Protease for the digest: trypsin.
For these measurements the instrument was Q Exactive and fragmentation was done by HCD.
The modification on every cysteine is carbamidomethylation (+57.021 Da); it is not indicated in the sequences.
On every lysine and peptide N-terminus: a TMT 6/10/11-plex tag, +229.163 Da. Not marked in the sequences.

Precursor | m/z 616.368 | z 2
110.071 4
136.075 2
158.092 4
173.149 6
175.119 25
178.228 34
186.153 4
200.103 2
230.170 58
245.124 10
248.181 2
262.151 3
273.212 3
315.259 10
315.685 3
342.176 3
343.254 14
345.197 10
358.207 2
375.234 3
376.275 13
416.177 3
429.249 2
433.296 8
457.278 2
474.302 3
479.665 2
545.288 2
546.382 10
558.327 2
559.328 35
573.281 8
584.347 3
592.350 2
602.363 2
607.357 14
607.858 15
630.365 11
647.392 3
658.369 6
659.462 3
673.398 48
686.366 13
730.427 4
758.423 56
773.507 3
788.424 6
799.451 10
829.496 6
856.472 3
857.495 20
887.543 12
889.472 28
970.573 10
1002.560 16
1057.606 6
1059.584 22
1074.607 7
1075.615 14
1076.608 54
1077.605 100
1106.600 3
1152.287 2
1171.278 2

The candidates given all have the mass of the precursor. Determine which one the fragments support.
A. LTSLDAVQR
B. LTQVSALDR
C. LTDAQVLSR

C fits best. The b and y ions that match come to 5 for A, 6 for B and 15 for C.

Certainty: 0.90
Assigned peaks: 158.092 = y1-17, 175.119 = y1, 200.103 = int AQ, 230.170 = whole tag, 245.124 = y2-17, 262.151 = y2, 315.259 = a1, 343.254 = b1, 358.207 = y3-17, 375.234 = y3, 416.177 = int TDAQ, 457.278 = y4-17, 474.302 = y4, 559.328 = b3, 584.347 = y5-18, 602.363 = y5, 607.357 = precursor-18^2, 607.858 = precursor-18^2+i, 630.365 = b4, 673.398 = y6, 730.427 = a5, 758.423 = b5, 788.424 = y7, 829.496 = a6, 857.495 = b6, 889.472 = y8, 970.573 = b7, 1057.606 = b8